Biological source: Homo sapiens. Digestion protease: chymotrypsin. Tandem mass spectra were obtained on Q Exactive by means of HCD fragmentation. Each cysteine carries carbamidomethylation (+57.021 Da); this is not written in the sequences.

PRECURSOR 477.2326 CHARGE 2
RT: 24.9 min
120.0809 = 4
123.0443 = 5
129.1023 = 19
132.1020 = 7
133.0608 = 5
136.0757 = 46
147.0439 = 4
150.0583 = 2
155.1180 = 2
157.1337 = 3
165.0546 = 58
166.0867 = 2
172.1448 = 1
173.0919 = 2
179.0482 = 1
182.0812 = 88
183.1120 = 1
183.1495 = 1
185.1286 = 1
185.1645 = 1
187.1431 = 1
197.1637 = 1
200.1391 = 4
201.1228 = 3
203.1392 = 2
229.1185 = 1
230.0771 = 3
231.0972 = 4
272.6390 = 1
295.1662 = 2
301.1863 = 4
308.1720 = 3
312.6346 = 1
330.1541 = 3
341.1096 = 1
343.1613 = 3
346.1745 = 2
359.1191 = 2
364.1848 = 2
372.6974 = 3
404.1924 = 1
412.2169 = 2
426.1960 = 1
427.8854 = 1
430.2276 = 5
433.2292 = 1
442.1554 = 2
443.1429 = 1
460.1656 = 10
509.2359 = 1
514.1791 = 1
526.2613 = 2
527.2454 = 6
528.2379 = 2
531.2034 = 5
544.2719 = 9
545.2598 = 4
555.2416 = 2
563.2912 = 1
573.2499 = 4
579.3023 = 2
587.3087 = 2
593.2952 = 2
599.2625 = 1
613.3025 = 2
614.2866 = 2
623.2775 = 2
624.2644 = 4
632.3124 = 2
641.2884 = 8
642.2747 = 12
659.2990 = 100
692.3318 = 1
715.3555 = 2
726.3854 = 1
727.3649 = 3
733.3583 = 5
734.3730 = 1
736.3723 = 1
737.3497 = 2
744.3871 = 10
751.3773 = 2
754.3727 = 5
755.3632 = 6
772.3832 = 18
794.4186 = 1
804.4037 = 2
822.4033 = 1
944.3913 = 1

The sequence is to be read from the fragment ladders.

The precursor appears at m/z 477.2326 with charge 2+; its neutral mass is 952.451 Da.

The b ions, taken from the N-terminus, build up from a proton (1.007):
b2 200.1391: +199.1318 = a gap consistent with A + K
b3 301.1863: +101.0472 = T
b4 430.2276: +129.0413 = E
b5 544.2719: +114.0443 = N
b6 659.2990: +115.0271 = D
b7 772.3832: +113.0842 = L/I
Between the last b ion and the whole peptide (MH+ - H2O): 163.06 = Y

From these steps alone: <199.1318>TENDLY. Read L as L or I.

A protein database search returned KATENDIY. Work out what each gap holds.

KA weighs 199.132, for the gap of 199.1318.
Whole peptide: calculated 952.450 Da, measured 952.451.

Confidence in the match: 99%
Marked peaks:
136.0757,Y immonium
172.1448,a2+
173.0919,internal AT
182.0812,y1+
183.1120,b2-NH3+
200.1391,b2+
201.1228,internal DI-CO
229.1185,internal DI
230.0771,internal ND
231.0972,internal TE
272.6390,b5++
295.1662,y2+
301.1863,b3+
330.1541,b6++
341.1096,internal END-H2O
343.1613,internal NDI
359.1191,internal END
412.2169,b4-H2O+
430.2276,b4+
460.1656,internal TEND
526.2613,b5-H2O+
527.2454,b5-NH3+
544.2719,b5+
641.2884,b6-H2O+
642.2747,b6-NH3+
659.2990,b6+
744.3871,a7+
754.3727,b7-H2O+
755.3632,b7-NH3+
772.3832,b7+